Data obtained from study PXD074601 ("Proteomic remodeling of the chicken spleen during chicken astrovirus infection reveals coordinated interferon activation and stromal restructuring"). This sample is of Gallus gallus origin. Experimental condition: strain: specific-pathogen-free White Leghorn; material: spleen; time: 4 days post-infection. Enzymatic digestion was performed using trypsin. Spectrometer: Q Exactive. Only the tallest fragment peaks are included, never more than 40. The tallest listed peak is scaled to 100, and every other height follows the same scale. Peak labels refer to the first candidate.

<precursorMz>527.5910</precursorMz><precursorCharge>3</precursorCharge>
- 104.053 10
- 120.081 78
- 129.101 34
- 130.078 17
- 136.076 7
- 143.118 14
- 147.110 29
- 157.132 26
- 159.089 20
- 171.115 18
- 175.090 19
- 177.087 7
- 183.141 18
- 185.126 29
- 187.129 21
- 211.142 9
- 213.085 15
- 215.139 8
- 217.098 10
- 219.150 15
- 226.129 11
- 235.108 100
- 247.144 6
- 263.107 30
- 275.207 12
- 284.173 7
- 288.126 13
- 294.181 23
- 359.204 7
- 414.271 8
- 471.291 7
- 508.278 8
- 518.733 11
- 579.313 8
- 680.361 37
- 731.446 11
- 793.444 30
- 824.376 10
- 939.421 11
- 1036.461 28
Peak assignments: F immonium (120.081) | y1-H2O (129.101) | y1 (147.110) | a2 (157.132) | W immonium (159.089) | b2 (185.126) | y2 (275.207) | y8++ (518.733) | y6 (824.376) | y7 (939.421) | y8 (1036.461)
Possible sequences:
* LAVFNPDVC(+45.99)WDKK: 99%
Elemental formula: C72H109N17O19S2; Monoisotopic mass: 1579.7527 Da; Precursor mass error: -1.0 ppm; Backbone bonds with an ion: 6 of 12; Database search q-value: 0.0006; Protein: Cytochrome c oxidase subunit NDUFA4 (NDUFA4, R4GGZ2); Residues: 36-48; Precursor neutral mass: 1579.751 Da; Order taken from the database: L1-A2, V3-N5, V8-D11